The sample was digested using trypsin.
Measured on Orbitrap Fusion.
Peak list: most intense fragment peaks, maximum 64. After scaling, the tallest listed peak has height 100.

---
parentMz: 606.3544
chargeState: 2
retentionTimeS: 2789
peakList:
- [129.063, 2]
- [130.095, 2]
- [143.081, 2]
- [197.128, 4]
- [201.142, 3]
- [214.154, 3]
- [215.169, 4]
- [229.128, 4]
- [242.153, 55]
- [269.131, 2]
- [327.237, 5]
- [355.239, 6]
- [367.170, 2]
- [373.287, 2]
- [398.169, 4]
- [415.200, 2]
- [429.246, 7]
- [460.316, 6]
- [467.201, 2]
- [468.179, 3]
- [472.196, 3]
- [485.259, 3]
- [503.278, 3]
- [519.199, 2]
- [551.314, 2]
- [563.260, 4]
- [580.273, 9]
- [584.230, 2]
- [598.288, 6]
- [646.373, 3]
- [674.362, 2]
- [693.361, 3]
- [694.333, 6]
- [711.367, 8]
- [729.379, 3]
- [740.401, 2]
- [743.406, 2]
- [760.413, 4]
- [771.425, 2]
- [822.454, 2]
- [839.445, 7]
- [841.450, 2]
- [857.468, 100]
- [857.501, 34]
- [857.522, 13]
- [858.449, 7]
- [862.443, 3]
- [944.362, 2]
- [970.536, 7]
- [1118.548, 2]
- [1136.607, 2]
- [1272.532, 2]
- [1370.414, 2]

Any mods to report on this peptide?
The answer is no.

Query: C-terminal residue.
That is lysine (K).

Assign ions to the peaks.
373.287 y3, 460.316 y4, 646.373 y6, 760.413 y7, 857.468 y8, 429.246 y8^2, 242.153 b3, 355.239 b4, 839.445 b9, 743.406 y7-NH3, 214.154 a3, 398.169 int PNGE, 598.288 int PNGESL

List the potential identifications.
GALIPNGESLLK
Reliability: high, 99%
Could also be: none in contention

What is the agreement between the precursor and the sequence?
Referenced to the computed m/z of 606.3533, the error is +1.7 ppm.

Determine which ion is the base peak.
At m/z 857.468 the ion is y8, which denotes the last 8 residues (PNGESLLK), charge 1+.

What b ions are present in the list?
b3, b4 and b9.

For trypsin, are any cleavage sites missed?
No site was missed.